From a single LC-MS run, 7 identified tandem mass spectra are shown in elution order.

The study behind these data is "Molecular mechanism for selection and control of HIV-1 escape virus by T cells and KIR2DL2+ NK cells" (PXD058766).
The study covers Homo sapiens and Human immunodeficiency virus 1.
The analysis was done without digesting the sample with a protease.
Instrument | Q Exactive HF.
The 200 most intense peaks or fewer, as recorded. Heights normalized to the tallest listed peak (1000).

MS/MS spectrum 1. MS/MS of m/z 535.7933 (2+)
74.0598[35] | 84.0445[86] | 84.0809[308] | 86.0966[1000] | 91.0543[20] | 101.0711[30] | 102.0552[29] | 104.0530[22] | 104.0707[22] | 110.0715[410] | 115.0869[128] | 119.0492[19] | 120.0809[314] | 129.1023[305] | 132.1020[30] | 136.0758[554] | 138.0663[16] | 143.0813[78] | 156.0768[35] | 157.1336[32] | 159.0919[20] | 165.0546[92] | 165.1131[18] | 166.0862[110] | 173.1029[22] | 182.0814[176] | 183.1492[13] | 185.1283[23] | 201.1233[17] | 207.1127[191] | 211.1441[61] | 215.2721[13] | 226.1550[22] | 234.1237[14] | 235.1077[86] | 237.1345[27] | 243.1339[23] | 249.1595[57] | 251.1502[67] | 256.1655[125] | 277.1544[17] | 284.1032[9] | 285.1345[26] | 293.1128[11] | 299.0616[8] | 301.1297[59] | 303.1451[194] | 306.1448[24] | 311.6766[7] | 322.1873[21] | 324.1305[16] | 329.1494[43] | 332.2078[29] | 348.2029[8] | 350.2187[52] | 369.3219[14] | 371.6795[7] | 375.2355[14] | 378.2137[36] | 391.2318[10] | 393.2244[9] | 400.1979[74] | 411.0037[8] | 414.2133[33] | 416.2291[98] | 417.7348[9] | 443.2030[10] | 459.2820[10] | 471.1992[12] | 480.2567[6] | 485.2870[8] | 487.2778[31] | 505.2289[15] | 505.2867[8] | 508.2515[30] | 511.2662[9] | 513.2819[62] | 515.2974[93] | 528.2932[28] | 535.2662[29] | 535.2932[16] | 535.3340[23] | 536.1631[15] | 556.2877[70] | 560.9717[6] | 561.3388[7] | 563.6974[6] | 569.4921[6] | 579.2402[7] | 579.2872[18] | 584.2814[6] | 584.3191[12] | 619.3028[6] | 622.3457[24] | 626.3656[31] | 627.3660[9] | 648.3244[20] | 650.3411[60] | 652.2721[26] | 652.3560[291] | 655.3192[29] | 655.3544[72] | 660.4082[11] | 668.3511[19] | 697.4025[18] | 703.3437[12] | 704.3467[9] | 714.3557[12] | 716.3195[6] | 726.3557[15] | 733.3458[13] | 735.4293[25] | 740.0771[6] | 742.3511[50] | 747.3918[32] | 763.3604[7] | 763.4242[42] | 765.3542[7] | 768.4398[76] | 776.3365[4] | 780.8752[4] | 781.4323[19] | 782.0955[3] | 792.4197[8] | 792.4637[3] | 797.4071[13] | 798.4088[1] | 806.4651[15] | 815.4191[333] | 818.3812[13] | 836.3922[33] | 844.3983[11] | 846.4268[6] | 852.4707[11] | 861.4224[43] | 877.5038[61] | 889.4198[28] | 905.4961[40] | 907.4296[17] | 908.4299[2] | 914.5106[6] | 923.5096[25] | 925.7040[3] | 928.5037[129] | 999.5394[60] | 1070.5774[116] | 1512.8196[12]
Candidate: AAIYHVLHF (prob. 0.99)
Monoisotopic mass: 1069.5709 Da | Protein match: Dolichyl-diphosphooligosaccharide--protein glycosyltransferase subunit STT3A (STT3A, P46977) | Order not fixed by the main ion series: none
What each peak is: 86.0966 = Imm-L/I; 110.0715 = Imm-H; 115.0869 = a2; 120.0809 = Imm-F; 136.0758 = Imm-Y; 143.0813 = b2; 157.1336 = internal AI-CO; 166.0862 = y1; 185.1283 = internal AI; 237.1345 = internal HV; 249.1595 = internal IY-CO; 251.1502 = internal LH; 256.1655 = b3; 277.1544 = internal IY; 285.1345 = y2-H2O; 301.1297 = internal YH; 303.1451 = y2; 350.2187 = internal HVL; 400.1979 = internal YHV; 414.2133 = internal IYH; 416.2291 = y3; 487.2778 = internal HVLH; 513.2819 = internal IYHV; 515.2974 = y4; 528.2932 = a5; 556.2877 = b5; 652.3560 = y5; 655.3544 = b6; 768.4398 = b7; 815.4191 = y6; 877.5038 = a8; 905.4961 = b8; 928.5037 = y7; 999.5394 = y8; 1070.5774 = precursor
Probably mixed in: YAALHGEFY (2+, m/z 535.75): 182.0814 = y1; 235.1077 = b2; 306.1448 = b3; 329.1494 = y2; 652.2721 = y5; 742.3511 = b7; 765.3542 = y6; 836.3922 = y7; 889.4198 = b8; 907.4296 = y8

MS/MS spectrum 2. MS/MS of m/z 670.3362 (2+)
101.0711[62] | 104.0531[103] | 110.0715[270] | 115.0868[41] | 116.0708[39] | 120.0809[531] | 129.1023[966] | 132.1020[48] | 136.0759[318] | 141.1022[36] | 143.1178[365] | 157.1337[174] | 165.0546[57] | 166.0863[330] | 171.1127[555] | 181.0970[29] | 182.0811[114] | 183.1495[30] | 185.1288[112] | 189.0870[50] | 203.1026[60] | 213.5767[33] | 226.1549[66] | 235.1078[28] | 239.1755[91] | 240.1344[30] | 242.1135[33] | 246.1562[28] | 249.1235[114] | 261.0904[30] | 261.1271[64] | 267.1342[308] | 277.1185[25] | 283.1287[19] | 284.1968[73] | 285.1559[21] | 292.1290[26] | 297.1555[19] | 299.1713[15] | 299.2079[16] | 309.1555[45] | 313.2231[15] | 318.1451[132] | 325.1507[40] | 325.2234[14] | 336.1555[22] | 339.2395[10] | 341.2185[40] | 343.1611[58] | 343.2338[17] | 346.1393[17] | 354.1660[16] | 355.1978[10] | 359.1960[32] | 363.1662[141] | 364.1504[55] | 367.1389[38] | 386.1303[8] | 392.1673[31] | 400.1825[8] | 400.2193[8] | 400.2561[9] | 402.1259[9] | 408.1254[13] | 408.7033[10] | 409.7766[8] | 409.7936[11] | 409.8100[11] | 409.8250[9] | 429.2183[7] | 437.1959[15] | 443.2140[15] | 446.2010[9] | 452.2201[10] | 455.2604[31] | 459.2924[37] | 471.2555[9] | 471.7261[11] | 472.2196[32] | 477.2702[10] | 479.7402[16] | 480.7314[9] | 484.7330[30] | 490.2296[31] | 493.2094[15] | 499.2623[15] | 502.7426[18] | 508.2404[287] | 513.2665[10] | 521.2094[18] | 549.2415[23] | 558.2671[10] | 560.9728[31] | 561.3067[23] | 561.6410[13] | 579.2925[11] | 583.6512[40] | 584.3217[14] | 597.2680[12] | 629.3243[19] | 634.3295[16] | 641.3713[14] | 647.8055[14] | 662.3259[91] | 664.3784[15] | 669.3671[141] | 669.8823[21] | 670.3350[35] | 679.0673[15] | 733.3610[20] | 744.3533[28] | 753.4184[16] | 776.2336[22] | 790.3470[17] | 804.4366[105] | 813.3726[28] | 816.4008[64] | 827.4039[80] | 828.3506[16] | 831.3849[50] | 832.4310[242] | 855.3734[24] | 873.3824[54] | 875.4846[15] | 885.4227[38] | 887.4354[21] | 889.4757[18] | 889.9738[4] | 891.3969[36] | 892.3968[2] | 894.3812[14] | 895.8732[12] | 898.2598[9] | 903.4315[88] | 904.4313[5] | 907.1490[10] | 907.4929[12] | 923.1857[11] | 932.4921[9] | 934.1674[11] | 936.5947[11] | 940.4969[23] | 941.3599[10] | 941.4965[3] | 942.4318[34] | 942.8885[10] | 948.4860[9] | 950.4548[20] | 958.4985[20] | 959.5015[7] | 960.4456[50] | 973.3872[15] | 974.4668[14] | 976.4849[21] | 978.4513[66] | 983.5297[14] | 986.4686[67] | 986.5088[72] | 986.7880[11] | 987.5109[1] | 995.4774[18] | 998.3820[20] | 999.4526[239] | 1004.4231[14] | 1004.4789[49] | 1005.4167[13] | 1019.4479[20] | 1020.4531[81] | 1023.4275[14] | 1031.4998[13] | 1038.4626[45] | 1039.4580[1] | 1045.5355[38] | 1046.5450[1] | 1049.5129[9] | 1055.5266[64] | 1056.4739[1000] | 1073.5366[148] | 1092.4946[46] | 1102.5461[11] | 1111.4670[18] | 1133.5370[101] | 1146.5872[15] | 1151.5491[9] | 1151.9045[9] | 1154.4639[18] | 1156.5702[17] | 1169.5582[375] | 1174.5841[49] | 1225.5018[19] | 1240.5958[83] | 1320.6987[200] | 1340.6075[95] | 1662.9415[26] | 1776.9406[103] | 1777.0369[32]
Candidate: VAIGGDRYPGSTF (prob. 0.99)
Monoisotopic mass: 1338.6568 Da | Protein match: ATP-citrate synthase (ACLY, P53396) | Order not fixed by the main ion series: R7-Y8, P9-G10
What each peak is: 120.0809 = Imm-F; 136.0759 = Imm-Y; 143.1178 = a2; 157.1337 = internal AI-CO; 166.0863 = y1; 171.1127 = b2; 185.1288 = internal AI; 189.0870 = internal ST; 242.1135 = internal PGS; 249.1235 = y2-H2O; 267.1342 = y2; 284.1968 = b3; 299.1713 = internal AIGG; 313.2231 = a4; 318.1451 = internal YPG; 336.1555 = y3-H2O; 341.2185 = b4; 343.1611 = internal IGGD; 354.1660 = y3; 490.2296 = y5-H2O; 508.2404 = y5; 513.2665 = b6; 670.3350 = precursor^2; 804.4366 = a8; 827.4039 = y7; 832.4310 = b8; 942.4318 = y8; 986.5088 = b10; 987.5109 = b10 iso1; 999.4526 = y9; 1038.4626 = y10-H2O; 1039.4580 = y10-H2O iso1; 1045.5355 = a11; 1046.5450 = a11 iso1; 1055.5266 = b11-H2O; 1056.4739 = y10; 1073.5366 = b11; 1146.5872 = a12; 1151.5491 = y11-H2O; 1156.5702 = b12-H2O; 1169.5582 = y11; 1174.5841 = b12; 1240.5958 = y12

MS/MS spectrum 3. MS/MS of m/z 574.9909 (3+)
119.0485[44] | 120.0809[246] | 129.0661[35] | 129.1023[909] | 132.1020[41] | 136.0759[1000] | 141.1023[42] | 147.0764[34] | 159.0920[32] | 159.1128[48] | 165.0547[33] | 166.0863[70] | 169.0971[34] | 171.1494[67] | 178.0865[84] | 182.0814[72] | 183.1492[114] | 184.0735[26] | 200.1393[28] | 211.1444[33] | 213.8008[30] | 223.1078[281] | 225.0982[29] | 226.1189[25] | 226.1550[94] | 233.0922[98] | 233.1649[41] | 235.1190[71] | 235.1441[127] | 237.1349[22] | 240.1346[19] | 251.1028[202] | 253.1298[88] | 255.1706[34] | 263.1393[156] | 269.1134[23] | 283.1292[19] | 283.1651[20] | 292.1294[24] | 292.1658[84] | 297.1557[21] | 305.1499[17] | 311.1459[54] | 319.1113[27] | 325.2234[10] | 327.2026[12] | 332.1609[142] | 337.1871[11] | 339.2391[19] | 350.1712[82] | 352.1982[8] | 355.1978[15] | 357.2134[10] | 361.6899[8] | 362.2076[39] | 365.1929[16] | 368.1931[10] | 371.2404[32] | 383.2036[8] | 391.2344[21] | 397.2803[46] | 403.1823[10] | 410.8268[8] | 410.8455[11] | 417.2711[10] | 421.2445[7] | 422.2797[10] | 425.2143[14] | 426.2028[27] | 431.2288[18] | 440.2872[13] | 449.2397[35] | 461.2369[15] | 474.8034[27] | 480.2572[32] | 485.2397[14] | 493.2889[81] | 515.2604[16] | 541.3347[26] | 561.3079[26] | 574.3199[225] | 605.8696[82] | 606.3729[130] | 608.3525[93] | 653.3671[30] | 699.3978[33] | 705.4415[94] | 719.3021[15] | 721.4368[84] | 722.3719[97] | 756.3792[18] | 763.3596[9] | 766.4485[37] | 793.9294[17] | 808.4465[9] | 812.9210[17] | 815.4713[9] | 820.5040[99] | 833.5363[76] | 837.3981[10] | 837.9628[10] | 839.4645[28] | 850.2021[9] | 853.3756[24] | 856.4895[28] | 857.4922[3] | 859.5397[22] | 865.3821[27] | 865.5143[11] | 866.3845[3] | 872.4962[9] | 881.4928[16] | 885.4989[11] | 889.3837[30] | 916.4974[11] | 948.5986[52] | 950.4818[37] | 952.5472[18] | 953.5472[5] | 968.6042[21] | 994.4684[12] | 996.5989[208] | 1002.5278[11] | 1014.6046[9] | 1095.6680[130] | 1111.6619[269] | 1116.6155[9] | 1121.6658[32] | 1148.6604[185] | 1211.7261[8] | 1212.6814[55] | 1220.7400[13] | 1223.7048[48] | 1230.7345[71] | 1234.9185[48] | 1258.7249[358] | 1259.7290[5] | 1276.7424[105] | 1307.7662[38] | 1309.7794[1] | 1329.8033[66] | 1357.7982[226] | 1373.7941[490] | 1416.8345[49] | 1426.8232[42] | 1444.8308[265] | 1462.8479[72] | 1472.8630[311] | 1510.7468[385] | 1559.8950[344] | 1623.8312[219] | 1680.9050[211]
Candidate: YSVYVYKVLKQVHP (prob. 0.99)
Monoisotopic mass: 1721.9505 Da | Order not fixed by the main ion series: H13-P14
What each peak is: 136.0759 = Imm-Y; 223.1078 = a2; 233.0922 = b2-H2O; 235.1190 = y2-H2O; 251.1028 = b2; 253.1298 = y2; 332.1609 = b3-H2O; 350.1712 = b3; 352.1982 = y3; 362.2076 = internal VYV; 365.1929 = internal QVH; 391.2344 = internal VYK; 426.2028 = internal YVY; 449.2397 = internal SVYV; 474.8034 = y8^2; 480.2572 = y4; 493.2889 = internal KQVH; 605.8696 = y10^2; 608.3525 = y5; 721.4368 = y6; 820.5040 = y7; 948.5986 = y8; 1002.5278 = b8; 1111.6619 = y9; 1373.7941 = y11; 1472.8630 = y12; 1559.8950 = y13

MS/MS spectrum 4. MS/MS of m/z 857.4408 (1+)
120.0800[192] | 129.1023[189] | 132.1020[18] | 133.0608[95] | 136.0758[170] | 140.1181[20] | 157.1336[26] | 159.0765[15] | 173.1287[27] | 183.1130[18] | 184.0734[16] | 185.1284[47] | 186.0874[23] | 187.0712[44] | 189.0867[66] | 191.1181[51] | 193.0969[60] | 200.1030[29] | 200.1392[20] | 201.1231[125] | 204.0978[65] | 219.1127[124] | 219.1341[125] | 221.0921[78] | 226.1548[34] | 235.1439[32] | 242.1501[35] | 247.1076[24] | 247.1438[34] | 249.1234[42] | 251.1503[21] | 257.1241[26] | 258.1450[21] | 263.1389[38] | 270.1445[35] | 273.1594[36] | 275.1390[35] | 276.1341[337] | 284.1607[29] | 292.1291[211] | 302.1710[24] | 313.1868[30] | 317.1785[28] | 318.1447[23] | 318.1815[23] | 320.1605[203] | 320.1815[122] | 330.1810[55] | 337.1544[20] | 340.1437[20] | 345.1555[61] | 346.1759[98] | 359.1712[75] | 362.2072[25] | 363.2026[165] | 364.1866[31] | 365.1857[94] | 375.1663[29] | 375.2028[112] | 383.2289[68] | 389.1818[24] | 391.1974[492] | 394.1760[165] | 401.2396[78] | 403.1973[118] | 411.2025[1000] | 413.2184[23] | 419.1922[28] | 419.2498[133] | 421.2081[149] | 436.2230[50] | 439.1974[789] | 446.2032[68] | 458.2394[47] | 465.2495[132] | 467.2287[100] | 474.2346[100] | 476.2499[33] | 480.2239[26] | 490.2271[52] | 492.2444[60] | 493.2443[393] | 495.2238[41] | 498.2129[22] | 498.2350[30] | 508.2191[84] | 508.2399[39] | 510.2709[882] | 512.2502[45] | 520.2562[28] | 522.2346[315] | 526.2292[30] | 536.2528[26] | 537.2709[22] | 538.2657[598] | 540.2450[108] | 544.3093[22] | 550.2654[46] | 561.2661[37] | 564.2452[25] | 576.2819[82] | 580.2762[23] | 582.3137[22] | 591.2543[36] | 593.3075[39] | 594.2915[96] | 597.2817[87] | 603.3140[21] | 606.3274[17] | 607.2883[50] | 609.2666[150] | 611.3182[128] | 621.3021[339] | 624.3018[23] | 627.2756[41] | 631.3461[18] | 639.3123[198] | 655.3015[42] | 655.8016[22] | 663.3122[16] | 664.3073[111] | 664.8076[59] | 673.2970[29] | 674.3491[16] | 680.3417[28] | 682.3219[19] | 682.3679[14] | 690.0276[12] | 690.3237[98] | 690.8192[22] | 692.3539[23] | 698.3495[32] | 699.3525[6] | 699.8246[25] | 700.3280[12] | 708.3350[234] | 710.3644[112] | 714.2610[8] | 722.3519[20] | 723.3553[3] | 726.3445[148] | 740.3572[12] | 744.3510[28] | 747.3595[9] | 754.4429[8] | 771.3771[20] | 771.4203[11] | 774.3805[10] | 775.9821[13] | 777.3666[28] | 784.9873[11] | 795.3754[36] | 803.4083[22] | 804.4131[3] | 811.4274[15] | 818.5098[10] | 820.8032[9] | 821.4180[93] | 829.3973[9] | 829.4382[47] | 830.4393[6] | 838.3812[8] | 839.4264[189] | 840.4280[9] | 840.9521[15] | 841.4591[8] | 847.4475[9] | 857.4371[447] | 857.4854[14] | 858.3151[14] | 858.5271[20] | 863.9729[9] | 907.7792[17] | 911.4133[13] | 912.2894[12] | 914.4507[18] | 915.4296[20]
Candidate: FAGYVTSI (prob. 0.99)
Monoisotopic mass: 856.4331 Da | Protein match: Splicing factor 3B subunit 1 (SF3B1, O75533) | Order not fixed by the main ion series: none
What each peak is: 120.0800 = Imm-F; 132.1020 = y1; 136.0758 = Imm-Y; 191.1181 = a2; 201.1231 = y2-H2O; 219.1127 = b2; 219.1341 = y2; 276.1341 = b3; 292.1291 = internal AGY; 302.1710 = y3-H2O; 320.1605 = internal GYV; 320.1815 = y3; 346.1759 = internal YVT-H2O; 364.1866 = internal YVT; 391.1974 = internal AGYV; 401.2396 = y4-H2O; 411.2025 = a4; 419.2498 = y4; 421.2081 = internal GYVT; 439.1974 = b4; 510.2709 = a5; 520.2562 = b5-H2O; 538.2657 = b5; 582.3137 = y5; 611.3182 = a6; 621.3021 = b6-H2O; 639.3123 = b6; 692.3539 = y7-H2O; 698.3495 = a7; 699.3525 = a7 iso1; 708.3350 = b7-H2O; 710.3644 = y7; 726.3445 = b7; 839.4264 = precursor-H2O; 840.4280 = precursor-H2O iso1; 857.4371 = precursor

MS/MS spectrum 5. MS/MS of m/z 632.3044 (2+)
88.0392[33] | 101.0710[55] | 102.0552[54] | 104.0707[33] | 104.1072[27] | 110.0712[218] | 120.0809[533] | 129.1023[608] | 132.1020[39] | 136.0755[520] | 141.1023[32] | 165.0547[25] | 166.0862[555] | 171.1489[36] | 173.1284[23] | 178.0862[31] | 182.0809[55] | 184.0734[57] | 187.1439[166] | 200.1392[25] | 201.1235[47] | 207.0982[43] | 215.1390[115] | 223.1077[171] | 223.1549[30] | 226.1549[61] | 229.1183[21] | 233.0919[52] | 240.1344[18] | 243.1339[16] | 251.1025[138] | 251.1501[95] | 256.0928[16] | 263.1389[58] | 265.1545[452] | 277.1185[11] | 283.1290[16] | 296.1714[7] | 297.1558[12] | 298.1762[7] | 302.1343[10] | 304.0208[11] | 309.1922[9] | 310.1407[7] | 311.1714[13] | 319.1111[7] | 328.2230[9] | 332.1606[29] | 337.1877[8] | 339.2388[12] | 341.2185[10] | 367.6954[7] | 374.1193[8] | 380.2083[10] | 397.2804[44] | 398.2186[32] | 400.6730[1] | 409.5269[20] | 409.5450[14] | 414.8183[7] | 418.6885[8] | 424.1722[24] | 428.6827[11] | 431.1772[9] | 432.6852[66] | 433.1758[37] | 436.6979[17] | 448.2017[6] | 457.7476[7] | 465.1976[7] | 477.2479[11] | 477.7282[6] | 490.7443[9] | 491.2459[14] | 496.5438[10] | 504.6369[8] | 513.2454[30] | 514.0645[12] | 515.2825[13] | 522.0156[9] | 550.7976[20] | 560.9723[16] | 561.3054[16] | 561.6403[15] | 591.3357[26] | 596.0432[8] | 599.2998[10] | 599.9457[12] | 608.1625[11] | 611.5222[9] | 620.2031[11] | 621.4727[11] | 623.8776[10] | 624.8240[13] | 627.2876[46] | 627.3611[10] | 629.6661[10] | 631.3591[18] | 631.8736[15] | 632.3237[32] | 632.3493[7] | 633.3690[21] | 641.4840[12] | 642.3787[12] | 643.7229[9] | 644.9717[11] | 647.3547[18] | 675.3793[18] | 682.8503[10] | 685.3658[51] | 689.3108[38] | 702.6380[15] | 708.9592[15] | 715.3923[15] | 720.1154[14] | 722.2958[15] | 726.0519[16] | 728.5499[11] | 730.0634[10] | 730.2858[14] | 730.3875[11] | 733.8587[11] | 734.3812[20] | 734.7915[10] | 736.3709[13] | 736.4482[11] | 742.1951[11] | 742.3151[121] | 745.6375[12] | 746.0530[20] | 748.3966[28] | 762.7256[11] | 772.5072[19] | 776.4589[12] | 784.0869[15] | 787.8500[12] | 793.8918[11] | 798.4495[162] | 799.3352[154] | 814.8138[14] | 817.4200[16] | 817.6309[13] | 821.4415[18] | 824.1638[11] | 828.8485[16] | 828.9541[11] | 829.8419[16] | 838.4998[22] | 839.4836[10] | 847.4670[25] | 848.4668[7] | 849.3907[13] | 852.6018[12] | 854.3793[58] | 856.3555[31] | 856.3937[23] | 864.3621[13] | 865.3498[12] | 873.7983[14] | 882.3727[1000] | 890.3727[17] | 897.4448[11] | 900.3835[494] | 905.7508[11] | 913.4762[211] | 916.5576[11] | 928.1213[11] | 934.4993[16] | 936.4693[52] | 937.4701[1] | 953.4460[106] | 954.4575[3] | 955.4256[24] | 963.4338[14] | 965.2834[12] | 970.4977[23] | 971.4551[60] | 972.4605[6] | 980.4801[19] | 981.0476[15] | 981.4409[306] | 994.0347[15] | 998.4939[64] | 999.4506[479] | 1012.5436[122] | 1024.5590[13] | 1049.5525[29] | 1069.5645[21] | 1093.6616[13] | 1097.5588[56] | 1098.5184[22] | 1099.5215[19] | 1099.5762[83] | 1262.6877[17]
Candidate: HLFDNDGTVVF (prob. 0.99)
Monoisotopic mass: 1262.5932 Da | Protein match: Anoctamin-9 (ANO9, A1A5B4) | Order not fixed by the main ion series: H1-L2
What each peak is: 88.0392 = Imm-D; 110.0712 = Imm-H; 120.0809 = Imm-F; 166.0862 = y1; 173.1284 = internal TV-CO; 201.1235 = internal TV; 223.1549 = a2; 251.1501 = b2; 265.1545 = y2; 380.2083 = b3-H2O; 398.2186 = b3; 513.2454 = b4; 627.2876 = b5; 742.3151 = b6; 799.3352 = b7; 882.3727 = b8-H2O; 900.3835 = b8; 971.4551 = a9; 972.4605 = a9 iso1; 981.4409 = b9-H2O; 999.4506 = b9; 1098.5184 = b10; 1099.5215 = b10 iso1

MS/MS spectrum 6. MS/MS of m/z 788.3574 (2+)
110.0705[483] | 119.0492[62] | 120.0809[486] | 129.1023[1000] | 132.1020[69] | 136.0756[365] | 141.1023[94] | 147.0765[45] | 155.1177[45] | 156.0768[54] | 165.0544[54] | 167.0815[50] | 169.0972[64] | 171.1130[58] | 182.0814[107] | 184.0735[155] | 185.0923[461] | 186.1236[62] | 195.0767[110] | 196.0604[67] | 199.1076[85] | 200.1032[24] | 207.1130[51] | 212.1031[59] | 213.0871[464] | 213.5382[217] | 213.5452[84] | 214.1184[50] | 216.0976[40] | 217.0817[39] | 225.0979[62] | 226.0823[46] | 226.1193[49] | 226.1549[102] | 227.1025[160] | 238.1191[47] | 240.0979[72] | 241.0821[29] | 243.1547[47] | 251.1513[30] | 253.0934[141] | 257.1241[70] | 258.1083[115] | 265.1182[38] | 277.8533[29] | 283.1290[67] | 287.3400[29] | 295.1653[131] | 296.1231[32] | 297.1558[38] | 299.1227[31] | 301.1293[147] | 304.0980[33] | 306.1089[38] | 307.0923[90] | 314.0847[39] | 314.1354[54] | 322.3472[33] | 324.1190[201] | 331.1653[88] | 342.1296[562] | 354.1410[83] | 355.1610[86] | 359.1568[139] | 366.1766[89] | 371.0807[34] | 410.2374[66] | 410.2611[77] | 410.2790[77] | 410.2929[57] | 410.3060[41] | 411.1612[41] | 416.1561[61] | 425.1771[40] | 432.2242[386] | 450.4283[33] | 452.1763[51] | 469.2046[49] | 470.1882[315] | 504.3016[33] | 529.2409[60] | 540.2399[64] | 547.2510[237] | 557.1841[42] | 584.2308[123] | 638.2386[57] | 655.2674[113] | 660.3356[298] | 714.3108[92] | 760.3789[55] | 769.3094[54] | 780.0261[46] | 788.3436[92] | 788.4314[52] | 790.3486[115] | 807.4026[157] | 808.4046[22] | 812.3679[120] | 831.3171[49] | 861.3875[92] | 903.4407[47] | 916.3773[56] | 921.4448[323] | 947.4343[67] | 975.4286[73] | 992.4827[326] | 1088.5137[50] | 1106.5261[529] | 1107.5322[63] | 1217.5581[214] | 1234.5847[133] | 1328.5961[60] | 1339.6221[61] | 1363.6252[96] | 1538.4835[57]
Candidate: DPEQNANFLDHYL (prob. 0.99)
Monoisotopic mass: 1574.7001 Da | Protein match: Lon protease homolog, mitochondrial (LONP1, P36776) | Order not fixed by the main ion series: D1-P2
What each peak is: 110.0705 = Imm-H; 120.0809 = Imm-F; 132.1020 = y1; 136.0756 = Imm-Y; 185.0923 = a2; 195.0767 = b2-H2O; 199.1076 = internal PE-CO; 213.0871 = b2; 225.0979 = internal DH-CO; 227.1025 = internal PE; 240.0979 = internal EQ-H2O; 253.0934 = internal DH; 258.1083 = internal EQ; 295.1653 = y2; 301.1293 = internal HY; 314.1354 = a3; 324.1190 = b3-H2O; 342.1296 = b3; 355.1610 = internal PEQ; 366.1766 = internal LDH; 416.1561 = internal DHY; 432.2242 = y3; 452.1763 = b4-H2O; 469.2046 = internal PEQN; 470.1882 = b4; 529.2409 = y4-H2O; 540.2399 = internal PEQNA; 547.2510 = y4; 584.2308 = b5; 638.2386 = b6-NH3; 655.2674 = b6; 660.3356 = y5; 769.3094 = b7; 807.4026 = y6; 808.4046 = y6 iso1; 903.4407 = y7-H2O; 916.3773 = b8; 921.4448 = y7; 992.4827 = y8; 1088.5137 = y9-H2O; 1106.5261 = y9; 1107.5322 = y9 iso1; 1217.5581 = y10-NH3; 1234.5847 = y10; 1363.6252 = y11

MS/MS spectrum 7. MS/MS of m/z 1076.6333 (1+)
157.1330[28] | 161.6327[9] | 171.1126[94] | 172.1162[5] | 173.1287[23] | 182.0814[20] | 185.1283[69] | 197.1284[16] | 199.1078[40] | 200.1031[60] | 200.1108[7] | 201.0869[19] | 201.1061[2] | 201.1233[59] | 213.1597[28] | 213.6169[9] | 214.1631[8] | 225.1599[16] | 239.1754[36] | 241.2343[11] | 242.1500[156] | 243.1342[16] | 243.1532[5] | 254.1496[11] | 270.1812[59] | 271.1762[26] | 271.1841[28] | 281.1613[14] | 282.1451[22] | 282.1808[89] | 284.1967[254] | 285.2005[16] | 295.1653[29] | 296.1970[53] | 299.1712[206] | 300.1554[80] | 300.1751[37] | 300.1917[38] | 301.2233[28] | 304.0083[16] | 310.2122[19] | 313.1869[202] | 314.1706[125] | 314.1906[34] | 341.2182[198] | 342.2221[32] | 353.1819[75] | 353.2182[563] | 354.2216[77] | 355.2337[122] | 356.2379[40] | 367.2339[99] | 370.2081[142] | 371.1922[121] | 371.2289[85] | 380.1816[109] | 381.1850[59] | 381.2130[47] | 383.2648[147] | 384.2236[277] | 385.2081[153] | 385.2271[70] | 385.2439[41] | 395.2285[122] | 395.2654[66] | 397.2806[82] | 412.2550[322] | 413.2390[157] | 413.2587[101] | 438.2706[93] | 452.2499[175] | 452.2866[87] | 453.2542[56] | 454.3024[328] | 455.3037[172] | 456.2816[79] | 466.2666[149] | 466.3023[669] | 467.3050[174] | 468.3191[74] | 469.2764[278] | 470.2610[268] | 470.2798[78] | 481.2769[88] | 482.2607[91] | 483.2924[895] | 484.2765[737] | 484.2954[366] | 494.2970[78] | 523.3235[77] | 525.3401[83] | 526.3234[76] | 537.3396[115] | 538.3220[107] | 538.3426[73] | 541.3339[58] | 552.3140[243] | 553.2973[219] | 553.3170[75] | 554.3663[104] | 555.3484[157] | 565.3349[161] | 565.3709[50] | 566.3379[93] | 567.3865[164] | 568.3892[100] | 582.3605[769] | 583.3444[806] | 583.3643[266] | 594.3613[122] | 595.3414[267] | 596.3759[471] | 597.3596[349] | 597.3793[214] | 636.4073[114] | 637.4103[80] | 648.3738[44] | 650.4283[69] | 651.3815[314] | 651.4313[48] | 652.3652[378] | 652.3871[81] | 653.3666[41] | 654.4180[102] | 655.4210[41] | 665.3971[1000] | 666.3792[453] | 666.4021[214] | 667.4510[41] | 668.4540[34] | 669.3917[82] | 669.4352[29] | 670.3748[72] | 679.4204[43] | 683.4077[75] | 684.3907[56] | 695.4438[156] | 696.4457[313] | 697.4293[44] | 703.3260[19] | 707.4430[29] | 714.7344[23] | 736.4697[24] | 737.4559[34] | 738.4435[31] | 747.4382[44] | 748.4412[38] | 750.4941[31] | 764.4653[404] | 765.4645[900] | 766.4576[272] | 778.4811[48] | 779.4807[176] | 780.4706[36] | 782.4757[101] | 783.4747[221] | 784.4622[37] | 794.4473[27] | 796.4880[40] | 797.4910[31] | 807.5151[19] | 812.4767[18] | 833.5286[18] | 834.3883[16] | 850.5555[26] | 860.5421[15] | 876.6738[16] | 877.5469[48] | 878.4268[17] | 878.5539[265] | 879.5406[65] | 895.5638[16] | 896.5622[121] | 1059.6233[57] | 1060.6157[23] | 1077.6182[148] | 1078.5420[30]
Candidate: VAIQAVLSLY (prob. 0.99)
Monoisotopic mass: 1075.6277 Da | Order not fixed by the main ion series: V1-A2
What each peak is: 171.1126 = b2; 172.1162 = b2 iso1; 182.0814 = y1; 282.1808 = internal VLS-H2O; 284.1967 = b3; 285.2005 = b3 iso1; 295.1653 = y2; 299.1712 = internal QAV; 300.1751 = internal QAV iso1; 300.1917 = internal VLS; 313.1869 = internal AIQ; 314.1906 = internal AIQ iso1; 371.2289 = internal AVLS; 384.2236 = internal AIQA; 385.2271 = internal AIQA iso1; 412.2550 = b4; 413.2587 = b4 iso1; 466.2666 = b5-NH3; 483.2924 = b5; 484.2954 = b5 iso1; 554.3663 = a6; 565.3349 = b6-NH3; 566.3379 = b6-NH3 iso1; 582.3605 = b6; 583.3643 = b6 iso1; 667.4510 = a7; 668.4540 = a7 iso1; 695.4438 = b7; 764.4653 = b8-H2O; 782.4757 = b8; 877.5469 = b9-H2O; 895.5638 = b9